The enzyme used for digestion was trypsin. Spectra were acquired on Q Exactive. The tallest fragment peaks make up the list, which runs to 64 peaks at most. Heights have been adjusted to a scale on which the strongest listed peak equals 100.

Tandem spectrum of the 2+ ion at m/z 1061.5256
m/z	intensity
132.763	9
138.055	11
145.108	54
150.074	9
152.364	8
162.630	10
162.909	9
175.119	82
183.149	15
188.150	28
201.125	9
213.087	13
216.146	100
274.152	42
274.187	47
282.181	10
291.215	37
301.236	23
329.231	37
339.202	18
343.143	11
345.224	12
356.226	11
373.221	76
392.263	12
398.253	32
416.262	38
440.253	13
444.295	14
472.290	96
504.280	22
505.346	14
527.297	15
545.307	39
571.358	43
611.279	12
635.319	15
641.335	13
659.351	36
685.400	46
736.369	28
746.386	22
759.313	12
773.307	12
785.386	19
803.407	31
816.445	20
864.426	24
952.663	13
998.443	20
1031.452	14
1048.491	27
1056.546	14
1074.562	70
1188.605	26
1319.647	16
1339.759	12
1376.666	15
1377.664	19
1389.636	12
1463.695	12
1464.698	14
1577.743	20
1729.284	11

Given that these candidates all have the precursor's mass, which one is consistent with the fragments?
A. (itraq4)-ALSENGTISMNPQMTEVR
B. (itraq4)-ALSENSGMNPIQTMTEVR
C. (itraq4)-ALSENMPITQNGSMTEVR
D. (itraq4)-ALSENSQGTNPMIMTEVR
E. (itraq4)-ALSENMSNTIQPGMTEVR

The answer is (itraq4)-ALSENSGMNPIQTMTEVR, option B. The counts of b and y ions that match are 11 for A, 20 for B, 11 for C, 13 for D and 11 for E.

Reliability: 99%
Peaks accounted for:
m/z 175.119: y1
m/z 274.187: y2
m/z 504.280: y4
m/z 635.319: y5
m/z 736.369: y6
m/z 864.426: y7
m/z 1074.562: y9
m/z 1188.605: y10
m/z 1319.647: y11
m/z 1376.666: y12
m/z 1463.695: y13
m/z 1577.743: y14
m/z 216.146: b1
m/z 329.231: b2
m/z 416.262: b3
m/z 545.307: b4
m/z 659.351: b5
m/z 746.386: b6
m/z 803.407: b7
m/z 1048.491: b9
m/z 1056.546: y9-H2O
m/z 398.253: b3-H2O
m/z 527.297: b4-H2O
m/z 641.335: b5-H2O
m/z 785.386: b7-H2O
m/z 1031.452: b9-NH3
m/z 188.150: a1
m/z 301.236: a2
m/z 201.125: int LS
m/z 339.202: int PIQ
m/z 343.143: int MNP
m/z 440.253: int PIQT
m/z 145.108: cleaved tag
m/z 1377.664: y12+i
m/z 1464.698: y13+i